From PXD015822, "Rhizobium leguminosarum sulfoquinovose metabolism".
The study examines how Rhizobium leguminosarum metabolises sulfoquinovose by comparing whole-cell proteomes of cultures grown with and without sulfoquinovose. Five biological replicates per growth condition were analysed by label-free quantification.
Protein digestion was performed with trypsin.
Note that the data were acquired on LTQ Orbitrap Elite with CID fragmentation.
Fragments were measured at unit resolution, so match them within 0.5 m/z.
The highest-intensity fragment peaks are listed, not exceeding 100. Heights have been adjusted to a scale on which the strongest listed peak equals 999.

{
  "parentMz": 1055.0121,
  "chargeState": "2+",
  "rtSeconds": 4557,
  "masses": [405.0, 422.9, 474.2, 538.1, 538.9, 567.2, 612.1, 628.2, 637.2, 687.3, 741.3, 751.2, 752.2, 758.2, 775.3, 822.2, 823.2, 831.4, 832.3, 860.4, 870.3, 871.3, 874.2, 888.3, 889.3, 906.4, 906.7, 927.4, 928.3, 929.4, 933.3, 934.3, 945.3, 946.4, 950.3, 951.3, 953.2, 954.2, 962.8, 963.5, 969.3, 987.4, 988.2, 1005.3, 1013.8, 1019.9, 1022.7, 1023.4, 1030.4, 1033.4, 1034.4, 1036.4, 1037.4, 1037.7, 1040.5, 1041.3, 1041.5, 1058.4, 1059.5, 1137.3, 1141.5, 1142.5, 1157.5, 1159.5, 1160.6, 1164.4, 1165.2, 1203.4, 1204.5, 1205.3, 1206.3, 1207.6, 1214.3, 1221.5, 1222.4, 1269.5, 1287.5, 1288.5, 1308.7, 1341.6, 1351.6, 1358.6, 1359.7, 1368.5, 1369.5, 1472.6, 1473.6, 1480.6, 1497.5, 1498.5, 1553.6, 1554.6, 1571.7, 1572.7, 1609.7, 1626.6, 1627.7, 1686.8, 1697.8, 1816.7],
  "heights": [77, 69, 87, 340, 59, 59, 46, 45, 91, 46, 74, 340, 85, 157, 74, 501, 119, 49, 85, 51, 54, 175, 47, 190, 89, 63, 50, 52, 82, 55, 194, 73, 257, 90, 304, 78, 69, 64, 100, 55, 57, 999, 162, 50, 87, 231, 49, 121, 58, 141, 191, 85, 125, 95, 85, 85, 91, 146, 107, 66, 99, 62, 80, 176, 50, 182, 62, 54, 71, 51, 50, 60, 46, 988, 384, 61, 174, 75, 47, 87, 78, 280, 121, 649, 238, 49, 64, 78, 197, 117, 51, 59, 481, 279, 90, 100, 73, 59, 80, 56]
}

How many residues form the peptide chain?
The peptide has 19 residues.

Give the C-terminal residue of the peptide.
K = lysine.

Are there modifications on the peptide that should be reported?
Yes (oxidation on M18).

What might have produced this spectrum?
ALINAEEFGITQANVDEM(ox)K - 0.99

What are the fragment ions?
422.9,y3 +EM(ox)K
538.1,y4 +D
637.2,y5 +V
751.2,y6 +N
822.2,y7 +A
950.3,y8 +Q
1164.4,y10 +IT
1221.5,y11 +G
1368.5,y12 +F
1497.5,y13 +E
1626.6,y14 +E
1697.8,y15 +A
906.4,y16 2+ +N
962.8,y17 2+ +I
1019.9,y18 2+ +L
612.1,b6
741.3,b7 +E
888.3,b8 +F
945.3,b9 +G
1058.4,b10 +I
1159.5,b11 +T
1287.5,b12 +Q
1358.6,b13 +A
1472.6,b14 +N
1571.7,b15 +V
1686.8,b16 +D
405.0,y3-H2O
933.3,y8-NH3
1033.4,y9-H2O
1034.4,y9-NH3
1203.4,y11-H2O
1204.5,y11-NH3
1480.6,y13-NH3
1609.7,y14-NH3
870.3,b8-H2O
871.3,b8-NH3
927.4,b9-H2O
928.3,b9-NH3
1040.5,b10-H2O
1141.5,b11-H2O
1269.5,b12-H2O
1341.6,b13-NH3
1553.6,b15-H2O
1554.6,b15-NH3
860.4,a8
1030.4,a10
538.9,y4 isotope
752.2,y6 isotope
823.2,y7 isotope
889.3,b8 isotope
929.4,b9-NH3 isotope
934.3,y8-NH3 isotope
946.4,b9 isotope
951.3,y8 isotope
1059.5,b10 isotope
1160.6,b11 isotope
1205.3,y11-NH3 isotope
1222.4,y11 isotope
1288.5,b12 isotope
1359.7,b13 isotope
1369.5,y12 isotope
1498.5,y13 isotope
1572.7,b15 isotope
1627.7,y14 isotope

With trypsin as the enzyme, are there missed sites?
None present.